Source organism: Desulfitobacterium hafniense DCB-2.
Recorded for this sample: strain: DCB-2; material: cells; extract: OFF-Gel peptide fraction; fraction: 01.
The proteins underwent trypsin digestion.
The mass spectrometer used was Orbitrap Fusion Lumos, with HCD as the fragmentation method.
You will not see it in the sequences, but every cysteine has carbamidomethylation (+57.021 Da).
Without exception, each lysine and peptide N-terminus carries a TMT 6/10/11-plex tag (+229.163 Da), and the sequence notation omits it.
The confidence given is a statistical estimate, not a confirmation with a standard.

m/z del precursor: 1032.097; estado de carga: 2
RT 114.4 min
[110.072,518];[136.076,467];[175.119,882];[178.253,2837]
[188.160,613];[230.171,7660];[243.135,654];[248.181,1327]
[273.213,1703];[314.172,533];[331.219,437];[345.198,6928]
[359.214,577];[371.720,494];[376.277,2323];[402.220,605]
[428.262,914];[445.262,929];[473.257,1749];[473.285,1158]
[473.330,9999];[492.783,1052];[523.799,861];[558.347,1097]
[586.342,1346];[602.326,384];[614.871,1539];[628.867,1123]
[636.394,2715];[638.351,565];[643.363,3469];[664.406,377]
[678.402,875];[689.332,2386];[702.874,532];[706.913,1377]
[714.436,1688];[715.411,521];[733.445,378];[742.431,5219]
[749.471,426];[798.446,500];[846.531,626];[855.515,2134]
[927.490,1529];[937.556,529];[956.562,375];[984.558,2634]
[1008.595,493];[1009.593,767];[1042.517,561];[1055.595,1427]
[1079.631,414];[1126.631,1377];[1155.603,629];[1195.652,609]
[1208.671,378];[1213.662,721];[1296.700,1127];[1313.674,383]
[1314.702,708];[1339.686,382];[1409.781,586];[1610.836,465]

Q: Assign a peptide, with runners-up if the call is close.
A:
- N[Deamidated]GALGVIEAASTIYPK (confidence 0.99)

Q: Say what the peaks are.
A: immonium Y at 136.076, tag ion at 230.171, internal IE at 243.135, internal IEA at 314.172, b1 at 345.198, y1 at 376.277, b2 at 402.220, a3 at 445.262, b3 at 473.257, y2 at 473.330, a4 at 558.347, b4 at 586.342, y3 at 636.394, b5 at 643.363, a6 at 714.436, b6 at 742.431, y4 at 749.471, b7 at 855.515, y6 at 937.556, a8 at 956.562, b8 at 984.558, y7 at 1008.595, b9 at 1055.595, y8 at 1079.631, b10 at 1126.631, b11-H2O at 1195.652, y9 at 1208.671, b11 at 1213.662, b12-H2O at 1296.700, b12 at 1314.702, b13-H2O at 1409.781

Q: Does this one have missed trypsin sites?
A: Zero missed sites.